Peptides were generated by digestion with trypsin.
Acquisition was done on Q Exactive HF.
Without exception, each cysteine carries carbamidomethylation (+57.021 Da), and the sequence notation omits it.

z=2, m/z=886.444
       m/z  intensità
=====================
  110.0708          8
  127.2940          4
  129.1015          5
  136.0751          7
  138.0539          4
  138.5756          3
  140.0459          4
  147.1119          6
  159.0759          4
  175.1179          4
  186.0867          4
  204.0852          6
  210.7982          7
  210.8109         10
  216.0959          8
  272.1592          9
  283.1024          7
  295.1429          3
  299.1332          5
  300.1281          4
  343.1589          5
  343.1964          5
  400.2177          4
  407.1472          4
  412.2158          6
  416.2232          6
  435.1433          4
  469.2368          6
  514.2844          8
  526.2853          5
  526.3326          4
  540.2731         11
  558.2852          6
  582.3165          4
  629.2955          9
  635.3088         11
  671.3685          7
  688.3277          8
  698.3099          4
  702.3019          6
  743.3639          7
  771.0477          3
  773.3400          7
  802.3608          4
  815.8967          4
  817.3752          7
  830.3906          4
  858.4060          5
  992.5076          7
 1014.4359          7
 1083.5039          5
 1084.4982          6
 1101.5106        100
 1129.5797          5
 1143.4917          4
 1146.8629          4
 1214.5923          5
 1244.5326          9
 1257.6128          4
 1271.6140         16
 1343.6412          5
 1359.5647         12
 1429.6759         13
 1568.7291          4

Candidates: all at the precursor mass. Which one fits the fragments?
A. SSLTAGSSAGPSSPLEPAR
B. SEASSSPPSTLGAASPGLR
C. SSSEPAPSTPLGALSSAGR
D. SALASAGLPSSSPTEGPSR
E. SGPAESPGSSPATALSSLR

D (SALASAGLPSSSPTEGPSR).

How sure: 99%
Ion assignments: y1+ = 175.1179, y4+ = 416.2232, y7+ = 743.3639, y8+ = 830.3906, y11+ = 1101.5106, y12+ = 1214.5923, y13+ = 1271.6140, y15+ = 1429.6759, b2+ = 159.0759, b3+ = 272.1592, b4+ = 343.1964, b7+ = 558.2852, b8+ = 671.3685, y11-H2O+ = 1083.5039, b5-H2O+ = 412.2158, b7-H2O+ = 540.2731, int SAG = 216.0959, y11-H2O+ 13C = 1084.4982